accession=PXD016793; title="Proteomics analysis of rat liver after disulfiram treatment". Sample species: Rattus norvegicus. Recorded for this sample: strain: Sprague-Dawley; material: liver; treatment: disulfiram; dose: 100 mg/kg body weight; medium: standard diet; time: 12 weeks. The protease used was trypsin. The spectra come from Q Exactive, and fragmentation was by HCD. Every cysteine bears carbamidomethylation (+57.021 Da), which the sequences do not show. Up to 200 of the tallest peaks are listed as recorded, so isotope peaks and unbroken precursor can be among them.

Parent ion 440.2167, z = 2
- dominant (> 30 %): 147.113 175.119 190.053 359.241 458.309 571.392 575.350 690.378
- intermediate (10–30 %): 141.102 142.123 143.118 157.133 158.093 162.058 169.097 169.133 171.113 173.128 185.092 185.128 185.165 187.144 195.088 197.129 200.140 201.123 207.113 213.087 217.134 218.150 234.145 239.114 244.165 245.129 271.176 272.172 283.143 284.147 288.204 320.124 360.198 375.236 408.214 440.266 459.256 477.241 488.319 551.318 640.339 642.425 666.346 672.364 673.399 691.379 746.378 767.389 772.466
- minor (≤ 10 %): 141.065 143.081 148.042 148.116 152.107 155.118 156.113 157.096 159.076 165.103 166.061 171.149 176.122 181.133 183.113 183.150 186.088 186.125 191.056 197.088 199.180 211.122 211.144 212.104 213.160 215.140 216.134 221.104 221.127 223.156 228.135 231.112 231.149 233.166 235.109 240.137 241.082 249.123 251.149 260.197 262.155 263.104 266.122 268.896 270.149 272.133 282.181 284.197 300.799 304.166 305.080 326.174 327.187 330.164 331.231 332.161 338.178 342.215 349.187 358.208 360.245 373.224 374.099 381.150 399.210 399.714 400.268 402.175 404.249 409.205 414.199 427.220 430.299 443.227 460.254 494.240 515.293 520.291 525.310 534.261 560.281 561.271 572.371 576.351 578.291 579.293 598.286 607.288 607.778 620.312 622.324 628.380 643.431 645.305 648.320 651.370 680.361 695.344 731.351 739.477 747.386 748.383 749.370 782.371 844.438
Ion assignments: 175.119 is y1 | 288.204 is y2 | 375.236 is y3 | 488.319 is y4 | 575.350 is y5 | 690.378 is y6 | 190.053 is b1 | 305.080 is b2 | 158.093 is y1-NH3 | 271.176 is y2-NH3 | 358.208 is y3-NH3 | 672.364 is y6-H2O | 241.082 is b2-CH4SO | 374.099 is b3-H2O | 162.058 is a1 | 408.214 is precursor-CH4SO++ | 176.122 is y1 isotope | 191.056 is b1 isotope | 576.351 is y5 isotope | 691.379 is y6 isotope
Putative peptide: (+42.01)-M(+15.99)DSISLR
Confidence: confident, 99%
Modifications: acetylation on the N-terminus and oxidation on M1
Backbone bonds with an ion: 6 of 6
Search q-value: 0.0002
From protein: 3-alpha-hydroxysteroid dehydrogenase (Akr1c9, P23457)
Residues: 1-7
Taxon: Rattus norvegicus
Measured neutral mass: 878.419 Da
Order not shown by the fragments: none
Apparently also in the isolation window: ITDFGLSK, 2+, precursor 440.74. Ions: 147.113 is y1 | 215.140 is b2 | 234.145 is y2 | 330.164 is b3 | 404.249 is y4 | 551.318 is y5 | 666.346 is y6 | 767.389 is y7